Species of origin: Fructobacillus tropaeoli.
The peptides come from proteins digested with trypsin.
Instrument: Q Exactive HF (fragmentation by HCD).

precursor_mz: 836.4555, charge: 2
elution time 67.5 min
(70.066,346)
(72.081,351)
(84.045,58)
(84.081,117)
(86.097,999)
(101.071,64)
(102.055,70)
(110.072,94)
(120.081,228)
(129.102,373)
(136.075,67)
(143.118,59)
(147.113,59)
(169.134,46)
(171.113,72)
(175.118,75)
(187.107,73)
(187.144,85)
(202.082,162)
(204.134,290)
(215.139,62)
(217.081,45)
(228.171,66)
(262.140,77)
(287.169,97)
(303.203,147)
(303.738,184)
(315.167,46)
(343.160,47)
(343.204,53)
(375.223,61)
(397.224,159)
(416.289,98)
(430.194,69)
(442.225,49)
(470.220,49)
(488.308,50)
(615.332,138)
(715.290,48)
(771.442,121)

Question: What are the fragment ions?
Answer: 147.113 -> y1, 262.140 -> y2, 375.223 -> y3, 488.308 -> y4, 771.442 -> y6, 202.082 -> b3, 315.167 -> b4, 430.194 -> b5, 129.102 -> y1-H2O, 287.169 -> a4, 143.118 -> int. GL-CO, 171.113 -> int. GL, 187.107 -> int. SV, 217.081 -> int. DT, 343.160 -> int. GGLD, 397.224 -> int. IPW, 70.066 -> imm P, 72.081 -> imm V, 84.081 -> imm K-NH3, 86.097 -> imm L/I

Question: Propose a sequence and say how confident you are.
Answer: SGGLDTSVAIPWLIDK (prob. 99%)

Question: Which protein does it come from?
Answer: Argininosuccinate synthase (argG, A0A3F3H339), residues 10 to 25.

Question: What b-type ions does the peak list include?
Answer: b3, b4 and b5.

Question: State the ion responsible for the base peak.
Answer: It is imm L/I at m/z 86.097: the immonium ion of leucine or isoleucine.

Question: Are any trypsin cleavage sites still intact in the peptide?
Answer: None present.